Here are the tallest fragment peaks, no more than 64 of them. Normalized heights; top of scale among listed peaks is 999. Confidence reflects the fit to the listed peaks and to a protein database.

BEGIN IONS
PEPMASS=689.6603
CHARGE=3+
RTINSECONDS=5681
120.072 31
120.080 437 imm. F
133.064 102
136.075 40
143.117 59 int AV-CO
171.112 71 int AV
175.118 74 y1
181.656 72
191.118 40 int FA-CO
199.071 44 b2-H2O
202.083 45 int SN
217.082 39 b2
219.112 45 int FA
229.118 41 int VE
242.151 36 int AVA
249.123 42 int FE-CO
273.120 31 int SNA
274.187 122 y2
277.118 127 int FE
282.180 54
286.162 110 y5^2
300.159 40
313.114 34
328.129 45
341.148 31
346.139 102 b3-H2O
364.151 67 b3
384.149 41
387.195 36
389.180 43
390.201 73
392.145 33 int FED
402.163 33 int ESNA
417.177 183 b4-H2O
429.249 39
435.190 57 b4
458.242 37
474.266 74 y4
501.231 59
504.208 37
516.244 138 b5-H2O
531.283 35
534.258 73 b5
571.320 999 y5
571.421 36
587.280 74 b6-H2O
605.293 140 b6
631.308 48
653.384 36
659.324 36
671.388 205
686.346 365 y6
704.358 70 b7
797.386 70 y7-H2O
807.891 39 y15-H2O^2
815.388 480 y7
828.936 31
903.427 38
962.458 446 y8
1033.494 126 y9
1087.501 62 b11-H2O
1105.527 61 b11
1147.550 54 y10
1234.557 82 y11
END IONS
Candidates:
1) ESFAVAVESNAFEDPAEVR, 99%
Modifications: none
Molecular formula: C90H135N23O33
Share of listed intensity explained: 80%
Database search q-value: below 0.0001
Source protein: Putative ligase Rv1013 (pks16, O05598)
Protein positions: 479-497
Neutral mass: 2065.959 Da

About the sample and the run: The sample is from Mycobacterium tuberculosis H37Rv. Protein cleavage by trypsin. Source instrument: Orbitrap Eclipse.